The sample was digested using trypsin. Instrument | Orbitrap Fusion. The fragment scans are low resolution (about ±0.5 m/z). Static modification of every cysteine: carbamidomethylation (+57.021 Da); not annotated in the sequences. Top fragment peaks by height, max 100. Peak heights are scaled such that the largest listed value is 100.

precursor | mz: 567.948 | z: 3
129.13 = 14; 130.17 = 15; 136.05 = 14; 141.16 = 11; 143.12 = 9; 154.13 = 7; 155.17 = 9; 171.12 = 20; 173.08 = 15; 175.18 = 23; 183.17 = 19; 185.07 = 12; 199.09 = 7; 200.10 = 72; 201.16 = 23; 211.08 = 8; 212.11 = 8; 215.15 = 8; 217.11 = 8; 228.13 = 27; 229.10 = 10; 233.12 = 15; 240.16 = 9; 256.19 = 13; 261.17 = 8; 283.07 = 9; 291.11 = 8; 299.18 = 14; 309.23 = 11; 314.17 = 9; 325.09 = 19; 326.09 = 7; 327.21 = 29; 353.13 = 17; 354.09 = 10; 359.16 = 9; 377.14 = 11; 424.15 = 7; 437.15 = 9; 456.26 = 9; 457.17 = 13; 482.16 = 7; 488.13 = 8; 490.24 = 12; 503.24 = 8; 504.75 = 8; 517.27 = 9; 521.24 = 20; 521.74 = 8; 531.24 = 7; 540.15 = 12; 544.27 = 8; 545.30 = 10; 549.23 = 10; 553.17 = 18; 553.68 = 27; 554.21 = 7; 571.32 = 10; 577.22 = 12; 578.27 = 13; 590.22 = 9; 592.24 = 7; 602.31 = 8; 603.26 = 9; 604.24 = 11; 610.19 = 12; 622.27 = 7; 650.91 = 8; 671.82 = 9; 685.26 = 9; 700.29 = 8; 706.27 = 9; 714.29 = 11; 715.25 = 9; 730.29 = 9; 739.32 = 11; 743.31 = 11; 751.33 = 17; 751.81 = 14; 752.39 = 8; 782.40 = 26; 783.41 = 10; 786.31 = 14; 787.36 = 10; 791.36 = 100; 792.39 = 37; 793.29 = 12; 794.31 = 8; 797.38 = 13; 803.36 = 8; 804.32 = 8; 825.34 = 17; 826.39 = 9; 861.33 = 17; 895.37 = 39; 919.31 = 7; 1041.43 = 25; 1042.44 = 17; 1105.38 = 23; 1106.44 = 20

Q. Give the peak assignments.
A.
377.14  y3 +TEK
577.22  y5 +AE
714.29  y6 +H
861.33  y7 +M[+15.9949]
504.75  y8++ +F
1105.38  y9 +P
553.17  y9++
610.19  y10++ +N
228.13  b2 +NI
299.18  b3 +A
359.16  y3-H2O
488.13  y4-H2O
544.27  y9-H2O++
211.08  b2-NH3
353.13  b4-NH3
200.10  a2
1106.44  y9 iso1

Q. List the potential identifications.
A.
1. NIAAINPFM[+15.9949]HAETEK (confidence 0.99)

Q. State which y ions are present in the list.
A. y3, y5, y6, y7, y8, y9 and y10.

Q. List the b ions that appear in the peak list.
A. b2 and b3.

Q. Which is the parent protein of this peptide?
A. Glycosyl transferase, group 1 (Tery_2168, Q113C3), residues 1031 to 1045.